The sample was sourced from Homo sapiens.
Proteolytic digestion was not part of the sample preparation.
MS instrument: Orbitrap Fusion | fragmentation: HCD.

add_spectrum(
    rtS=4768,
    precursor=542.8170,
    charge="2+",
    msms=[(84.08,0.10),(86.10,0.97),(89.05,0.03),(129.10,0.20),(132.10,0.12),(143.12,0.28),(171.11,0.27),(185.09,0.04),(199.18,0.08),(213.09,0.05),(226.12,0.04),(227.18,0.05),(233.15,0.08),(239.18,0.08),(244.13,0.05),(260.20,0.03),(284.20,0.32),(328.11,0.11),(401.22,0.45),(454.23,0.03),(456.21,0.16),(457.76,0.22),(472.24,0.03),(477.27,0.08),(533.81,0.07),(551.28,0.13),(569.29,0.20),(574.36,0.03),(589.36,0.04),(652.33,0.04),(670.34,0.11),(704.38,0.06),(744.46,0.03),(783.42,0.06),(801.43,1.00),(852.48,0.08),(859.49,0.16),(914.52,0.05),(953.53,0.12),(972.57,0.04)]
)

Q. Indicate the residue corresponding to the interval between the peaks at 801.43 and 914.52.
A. The gap equals 113.09 and corresponds to leucine or isoleucine (L/I), which has a residue mass of 113.08.

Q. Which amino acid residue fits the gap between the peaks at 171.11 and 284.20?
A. The peaks are 113.09 apart, matching leucine or isoleucine (L/I) with residue mass 113.08.

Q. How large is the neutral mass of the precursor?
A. Multiplying (m/z − 1.00728) by 2 gives a neutral mass of 1083.619 Da.

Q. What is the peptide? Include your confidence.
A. GLLPDDKLTL
How sure: 99%

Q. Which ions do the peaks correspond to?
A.
* 801.43 = y(7)
* 86.10 = immonium L/I
* 401.22 = y(7)^2+
* 284.20 = b(3)
* 143.12 = a(2)
* 171.11 = b(2)
* 457.76 = y(8)^2+
* 569.29 = int(PDDKL)
* 456.21 = int(PDDK)
* 132.10 = y(1)
* 953.53 = b(9)
* 670.34 = int(PDDKLT)
* 328.11 = int(PDD)
* 84.08 = immonium K-17
* 852.48 = b(8)
* 477.27 = b(9)^2+
* 233.15 = y(2)
* 533.81 = parent-18^2+
* 783.42 = y(7)-18
* 704.38 = y(6)
* 213.09 = int(PD)
* 244.13 = int(DK)
* 914.52 = y(8)
* 589.36 = y(5)
* 185.09 = int(PD-28)
* 472.24 = int(DDKL)
Probably mixed in: ILDGISNIKL (2+), giving b(2) 227.18, y(2) 260.20, y(5) 574.36, y(7) 744.46, y(8) 859.49, y(9) 972.57